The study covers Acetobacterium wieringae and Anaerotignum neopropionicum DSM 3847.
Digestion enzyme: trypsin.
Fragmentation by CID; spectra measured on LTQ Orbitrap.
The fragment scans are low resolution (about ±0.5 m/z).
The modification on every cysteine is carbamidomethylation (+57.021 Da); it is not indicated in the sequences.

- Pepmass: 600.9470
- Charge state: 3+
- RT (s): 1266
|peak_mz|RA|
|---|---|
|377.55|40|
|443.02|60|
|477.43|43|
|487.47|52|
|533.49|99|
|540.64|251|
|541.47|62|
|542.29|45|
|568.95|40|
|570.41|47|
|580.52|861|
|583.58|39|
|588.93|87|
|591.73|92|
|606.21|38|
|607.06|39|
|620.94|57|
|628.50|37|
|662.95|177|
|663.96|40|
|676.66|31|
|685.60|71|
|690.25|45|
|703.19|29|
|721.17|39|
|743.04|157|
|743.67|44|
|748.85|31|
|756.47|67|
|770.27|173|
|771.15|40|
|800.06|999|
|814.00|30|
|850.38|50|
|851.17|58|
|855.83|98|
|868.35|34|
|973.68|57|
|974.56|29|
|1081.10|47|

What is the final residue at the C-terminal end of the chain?
Arginine, symbol R.

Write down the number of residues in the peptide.
Number of residues: 15.

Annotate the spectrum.
y3 +SDR 377.55; y7(2+) 443.02; y11(2+) 662.95; y12(2+) +C 743.04; y13(2+) +N 800.06; b4 477.43; b14(2+) 814.00; y4 or y9(2+) 540.64

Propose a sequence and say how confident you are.
TTNCIMPVKESYSDR, almost certain

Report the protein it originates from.
Hydroxylamine reductase (hcp_1, A0A1F2PKQ6, Acetobacterium wieringae), residues 277 to 291 (other genes whose proteins hold it: 1).

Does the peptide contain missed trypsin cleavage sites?
The count is 1, after K9.

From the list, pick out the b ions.
b4 and b14.